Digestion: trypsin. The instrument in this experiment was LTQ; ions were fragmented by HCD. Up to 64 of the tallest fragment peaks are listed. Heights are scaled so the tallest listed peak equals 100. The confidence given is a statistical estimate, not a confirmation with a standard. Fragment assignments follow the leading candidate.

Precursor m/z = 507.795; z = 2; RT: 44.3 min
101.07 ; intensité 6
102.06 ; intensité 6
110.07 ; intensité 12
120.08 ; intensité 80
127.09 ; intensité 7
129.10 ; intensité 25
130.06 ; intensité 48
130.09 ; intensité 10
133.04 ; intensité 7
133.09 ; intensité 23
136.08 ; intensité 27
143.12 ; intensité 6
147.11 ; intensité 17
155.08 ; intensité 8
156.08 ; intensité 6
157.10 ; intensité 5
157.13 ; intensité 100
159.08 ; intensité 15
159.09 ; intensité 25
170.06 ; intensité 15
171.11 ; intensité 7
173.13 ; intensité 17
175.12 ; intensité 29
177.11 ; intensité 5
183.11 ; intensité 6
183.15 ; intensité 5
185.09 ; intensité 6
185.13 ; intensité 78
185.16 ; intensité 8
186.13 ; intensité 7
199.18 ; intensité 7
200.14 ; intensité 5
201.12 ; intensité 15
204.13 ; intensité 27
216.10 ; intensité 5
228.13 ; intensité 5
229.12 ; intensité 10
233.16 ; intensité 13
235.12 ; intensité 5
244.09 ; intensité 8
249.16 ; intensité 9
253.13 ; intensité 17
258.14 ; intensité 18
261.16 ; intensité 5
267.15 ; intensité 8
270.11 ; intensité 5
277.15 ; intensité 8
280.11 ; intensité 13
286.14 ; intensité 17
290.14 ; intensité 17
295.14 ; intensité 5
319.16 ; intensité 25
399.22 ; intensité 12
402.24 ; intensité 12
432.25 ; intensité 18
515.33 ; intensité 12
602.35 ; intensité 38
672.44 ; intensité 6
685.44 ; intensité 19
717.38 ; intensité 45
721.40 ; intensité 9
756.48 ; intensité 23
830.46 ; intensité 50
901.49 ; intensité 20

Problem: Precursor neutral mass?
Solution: Computed: 1013.575 Da. Method: (m/z − 1.00728) × 2.

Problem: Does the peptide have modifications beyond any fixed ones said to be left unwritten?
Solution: No, there is none to report.

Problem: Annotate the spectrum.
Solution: 129.10 -> y1-H2O; 130.09 -> y1-NH3; 147.11 -> y1; 157.13 -> a2; 185.13 -> b2; 186.13 -> b2 M+1; 204.13 -> y2; 286.14 -> int(LDG); 319.16 -> y3; 432.25 -> y4; 602.35 -> y6; 717.38 -> y7; 830.46 -> y8; 901.49 -> y9

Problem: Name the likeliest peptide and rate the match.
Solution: LALDGLLDGK (99%)